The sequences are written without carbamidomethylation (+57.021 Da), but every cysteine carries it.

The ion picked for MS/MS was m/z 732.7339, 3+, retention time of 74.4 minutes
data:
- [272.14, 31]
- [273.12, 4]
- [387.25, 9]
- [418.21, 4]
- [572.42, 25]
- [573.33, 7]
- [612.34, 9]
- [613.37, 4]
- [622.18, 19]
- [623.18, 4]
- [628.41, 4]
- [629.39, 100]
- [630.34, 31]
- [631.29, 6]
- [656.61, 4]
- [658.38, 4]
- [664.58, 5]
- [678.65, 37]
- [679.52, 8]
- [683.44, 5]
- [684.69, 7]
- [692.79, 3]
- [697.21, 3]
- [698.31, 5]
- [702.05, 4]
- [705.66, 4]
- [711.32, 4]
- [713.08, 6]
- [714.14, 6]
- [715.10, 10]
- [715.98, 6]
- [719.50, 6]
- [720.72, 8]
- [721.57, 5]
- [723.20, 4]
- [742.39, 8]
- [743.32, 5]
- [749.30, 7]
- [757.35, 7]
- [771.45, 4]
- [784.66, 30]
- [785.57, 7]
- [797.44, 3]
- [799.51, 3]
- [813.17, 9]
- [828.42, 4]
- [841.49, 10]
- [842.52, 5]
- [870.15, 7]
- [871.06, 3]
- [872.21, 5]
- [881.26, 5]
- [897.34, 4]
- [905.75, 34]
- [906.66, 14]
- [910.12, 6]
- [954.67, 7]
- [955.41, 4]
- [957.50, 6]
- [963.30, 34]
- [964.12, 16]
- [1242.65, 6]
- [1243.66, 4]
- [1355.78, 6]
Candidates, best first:
* SDLDKVVAEADVIVLGNADPR (confidence 99%)
Modifications: none | Monoisotopic mass: 2195.1434 Da | Mass error: +16.6 ppm | Backbone bonds with an ion: 12 of 20 | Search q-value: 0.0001 | Neutral mass: 2195.180 Da | Stretches of unproven order: S1-V6, A10-V12, P20-R21
Peaks accounted for:
272.14: y_2
387.25: y_3
629.39: y_6
742.39: y_7
841.49: y_8
954.67: y_9
658.38: b_6
757.35: b_7
828.42: b_8
957.50: b_9
1242.65: b_12
622.18: b_12^2
1355.78: b_13
678.65: b_13^2
784.66: b_15^2
813.17: b_16^2
870.15: b_17^2
905.75: b_18^2
963.30: b_19^2
612.34: y_6-NH3
572.42: y_5 or b_11^2
613.37: y_6-NH3 isotope
630.34: y_6 isotope
743.32: y_7 isotope
842.52: y_8 isotope
1243.66: b_12 isotope

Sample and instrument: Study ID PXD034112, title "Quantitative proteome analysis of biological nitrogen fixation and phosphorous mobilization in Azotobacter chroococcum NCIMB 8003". Recorded for this sample: organism: Azotobacter chroococcum; strain: NCIMB 8003; material: cells. Proteins were proteolysed with trypsin. Which instrument and fragmentation? Orbitrap Fusion and CID. MS2 resolution: low (0.5 m/z tolerance).